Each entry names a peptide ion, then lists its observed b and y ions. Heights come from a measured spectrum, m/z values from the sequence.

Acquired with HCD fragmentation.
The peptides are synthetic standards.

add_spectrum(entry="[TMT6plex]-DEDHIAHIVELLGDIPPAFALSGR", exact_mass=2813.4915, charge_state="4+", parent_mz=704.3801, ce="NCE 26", mz_array=np.array([950.5043, 915.5047, 893.9623, 836.4488, 818.4519, 807.9381, 751.3961, 721.3992, 694.8540, 650.3621, 630.3327, 596.3106, 589.2667, 580.7985, 557.9683, 538.9611, 524.2565, 503.2936, 501.2664, 463.5718, 458.2560, 432.2565, 409.7296]), intensity_array=np.array([230, 300, 729, 30, 140, 90, 170, 10, 80, 20, 40, 140, 10, 20, 10, 20, 10, 20, 40, 20, 999, 10, 50]), assignment=["b(15)++", "y(9)", "b(14)++", "b(13)++", "y(8)", "b(12)++", "b(11)++", "y(7)", "b(10)++", "y(6)", "b(9)++", "b(14)+++", "b(3)", "b(8)++", "b(13)+++", "b(12)+++", "b(7)++", "y(5)", "b(11)+++", "b(10)+++", "y(9)++", "y(4)", "y(8)++"])

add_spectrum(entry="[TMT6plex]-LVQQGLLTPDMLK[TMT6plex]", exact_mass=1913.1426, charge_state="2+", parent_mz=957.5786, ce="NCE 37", mz_array=np.array([1571.9028, 1538.8813, 1472.8345, 1425.7974, 1344.7759, 1294.7568, 1216.7173, 1159.6958, 1082.6771, 1046.6117, 981.6295, 933.5276, 868.5453, 832.4800, 755.4613, 735.4272, 698.4398, 620.4003, 570.3813, 489.3598, 442.3227, 376.2757, 343.2543]), intensity_array=np.array([50, 20, 50, 30, 70, 120, 200, 70, 330, 200, 420, 350, 500, 999, 420, 60, 300, 679, 460, 230, 619, 709, 879]), assignment=["y(12)", "b(12)", "y(11)", "b(11)", "y(10)", "b(10)", "y(9)", "y(8)", "b(8)", "y(7)", "b(7)", "y(6)", "b(6)", "y(5)", "b(5)", "y(4)", "b(4)", "y(3)", "b(3)", "y(2)", "b(2)", "y(1)", "b(1)"])

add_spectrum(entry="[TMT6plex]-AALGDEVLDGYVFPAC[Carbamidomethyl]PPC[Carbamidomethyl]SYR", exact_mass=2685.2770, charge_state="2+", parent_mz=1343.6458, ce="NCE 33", mz_array=np.array([1907.9410, 1900.8721, 1801.8036, 1747.9104, 1688.7196, 1579.8206, 1573.6926, 1516.6711, 1432.7521, 1353.6078, 1333.6837, 1254.5394, 1170.6204, 1113.5989, 1107.4711, 1010.4183, 998.5720, 939.3812, 885.4879, 786.4195, 779.3505, 682.2977, 657.3769, 542.3500, 485.3285, 425.2143, 372.2444, 338.1823, 301.2073, 175.1190]), intensity_array=np.array([30, 20, 50, 20, 60, 150, 340, 40, 220, 120, 230, 320, 150, 889, 799, 60, 290, 180, 539, 559, 939, 100, 999, 180, 569, 60, 679, 70, 500, 160]), assignment=["b(16)", "y(16)", "y(15)", "b(15)", "y(14)", "b(13)", "y(13)", "y(12)", "b(12)", "y(11)", "b(11)", "y(10)", "b(10)", "b(9)", "y(9)", "y(8)", "b(8)", "y(7)", "b(7)", "b(6)", "y(6)", "y(5)", "b(5)", "b(4)", "b(3)", "y(3)", "b(2)", "y(2)", "b(1)", "y(1)"])

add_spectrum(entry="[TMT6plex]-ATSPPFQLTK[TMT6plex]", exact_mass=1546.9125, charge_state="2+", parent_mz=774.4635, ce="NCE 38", mz_array=np.array([1247.7197, 1172.6512, 1146.6720, 1071.6036, 1059.6400, 962.5872, 958.5195, 865.5345, 830.4610, 718.4661, 590.4075, 586.3398, 530.3236, 489.2870, 481.7972, 477.3234, 402.2550, 376.2757, 301.2073]), intensity_array=np.array([80, 40, 110, 90, 649, 330, 180, 120, 150, 240, 410, 40, 599, 999, 60, 579, 749, 589, 659]), assignment=["y(9)", "b(9)", "y(8)", "b(8)", "y(7)", "y(6)", "b(7)", "y(5)", "b(6)", "y(4)", "y(3)", "b(4)", "y(7)++", "b(3)", "y(6)++", "y(2)", "b(2)", "y(1)", "b(1)"])

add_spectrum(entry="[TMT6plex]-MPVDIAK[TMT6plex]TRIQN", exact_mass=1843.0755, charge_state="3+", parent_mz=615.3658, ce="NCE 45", mz_array=np.array([1287.7582, 1172.7313, 1059.6472, 856.4800, 785.4429, 742.4434, 672.3588, 657.8964, 631.3522, 607.3726, 586.8693, 557.3318, 458.2635, 361.2107, 261.1194, 133.0608]), intensity_array=np.array([30, 20, 60, 50, 80, 130, 649, 40, 50, 110, 180, 120, 80, 999, 20, 80]), assignment=["y(9)", "y(8)", "y(7)", "b(6)", "b(5)", "y(11)++", "b(4)", "b(8)++", "y(5)", "b(7)++", "y(8)++", "b(3)", "b(2)", "b(1)", "y(2)", "y(1)"])

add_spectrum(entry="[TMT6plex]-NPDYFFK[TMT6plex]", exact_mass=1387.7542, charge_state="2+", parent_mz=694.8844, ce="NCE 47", mz_array=np.array([1045.5555, 948.5028, 866.4246, 833.4759, 719.3562, 670.4125, 556.2928, 523.3442, 441.2659, 376.2757, 344.2131]), intensity_array=np.array([40, 20, 30, 90, 90, 120, 519, 300, 90, 470, 999]), assignment=["y(6)", "y(5)", "b(5)", "y(4)", "b(4)", "y(3)", "b(3)", "y(2)", "b(2)", "y(1)", "b(1)"])

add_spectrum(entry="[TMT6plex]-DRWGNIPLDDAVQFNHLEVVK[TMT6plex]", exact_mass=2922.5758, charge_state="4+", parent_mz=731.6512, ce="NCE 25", mz_array=np.array([985.9998, 817.0869, 816.5392, 784.0641, 741.0499, 703.4551, 703.3552]), intensity_array=np.array([500, 500, 500, 999, 999, 999, 999]), assignment=["b(15)++", "b(19)+++", "y(5)", "b(18)+++", "b(17)+++", "y(4)", "b(16)+++"])

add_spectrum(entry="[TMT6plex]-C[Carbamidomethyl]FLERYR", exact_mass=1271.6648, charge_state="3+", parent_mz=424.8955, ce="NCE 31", mz_array=np.array([779.3959, 650.3533, 623.3260, 537.2693, 494.2834, 468.2522, 442.2429, 390.2009, 338.1823, 312.1666, 247.6453, 175.1190]), intensity_array=np.array([200, 250, 50, 999, 60, 350, 190, 829, 300, 30, 410, 789]), assignment=["b(4)", "b(3)", "y(4)", "b(2)", "y(3)", "b(5)++", "y(6)++", "b(1)", "y(2)", "y(4)++", "y(3)++", "y(1)"])

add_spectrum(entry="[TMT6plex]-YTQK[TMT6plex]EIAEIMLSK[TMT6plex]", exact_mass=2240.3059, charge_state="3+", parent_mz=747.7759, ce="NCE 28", mz_array=np.array([1133.6802, 1020.5961, 949.5590, 933.5260, 925.0471, 890.0099, 874.5233, 833.4680, 820.5164, 810.4940, 767.9477, 711.4056, 707.4323, 646.8843, 611.3658, 576.3918, 554.8238, 494.2812, 490.3025, 463.3078, 393.2336, 376.2757]), intensity_array=np.array([30, 130, 90, 120, 110, 340, 40, 589, 200, 30, 999, 929, 509, 380, 440, 370, 270, 20, 60, 430, 80, 240]), assignment=["y(8)", "y(7)", "y(6)", "b(12)++", "y(12)++", "b(11)++", "y(11)++", "b(10)++", "y(5)", "y(10)++", "b(9)++", "b(8)++", "y(4)", "b(7)++", "b(6)++", "y(3)", "b(5)++", "b(2)", "b(4)++", "y(2)", "b(1)", "y(1)"])

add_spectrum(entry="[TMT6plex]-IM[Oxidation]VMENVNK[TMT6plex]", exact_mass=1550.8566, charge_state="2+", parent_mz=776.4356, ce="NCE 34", mz_array=np.array([1209.6169, 1176.5955, 1062.5815, 963.5131, 849.4412, 832.4726, 720.3986, 703.4300, 589.3871, 490.3187, 376.2757, 343.2543]), intensity_array=np.array([70, 40, 240, 440, 110, 260, 100, 410, 290, 619, 539, 999]), assignment=["y(8)", "b(8)", "y(7)", "y(6)", "b(5)", "y(5)", "b(4)", "y(4)", "y(3)", "y(2)", "y(1)", "b(1)"])

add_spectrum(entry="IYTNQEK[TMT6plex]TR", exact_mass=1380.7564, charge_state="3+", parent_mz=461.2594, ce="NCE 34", mz_array=np.array([634.8434, 553.8058, 553.3118, 502.7880, 445.7665, 381.7372, 317.2159, 277.1547, 276.1666, 175.1190]), intensity_array=np.array([679, 549, 999, 110, 30, 10, 30, 40, 10, 40]), assignment=["y(8)++", "b(7)++", "y(7)++", "y(6)++", "y(5)++", "y(4)++", "y(3)++", "b(2)", "y(2)", "y(1)"])

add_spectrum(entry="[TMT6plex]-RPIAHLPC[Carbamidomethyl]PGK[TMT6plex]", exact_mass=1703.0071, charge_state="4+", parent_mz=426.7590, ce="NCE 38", mz_array=np.array([804.5042, 690.3806, 667.4453, 596.4081, 530.3500, 507.8241, 459.2978, 433.2972, 402.7557, 386.2713, 376.2757, 334.2263, 268.8396, 265.6786]), intensity_array=np.array([70, 20, 60, 10, 420, 20, 360, 270, 999, 20, 160, 60, 20, 60]), assignment=["b(5)", "y(4)", "b(4)", "b(3)", "y(3)", "b(7)++", "b(6)++", "y(2)", "b(5)++", "b(1)", "y(1)", "b(4)++", "b(5)+++", "y(3)++"])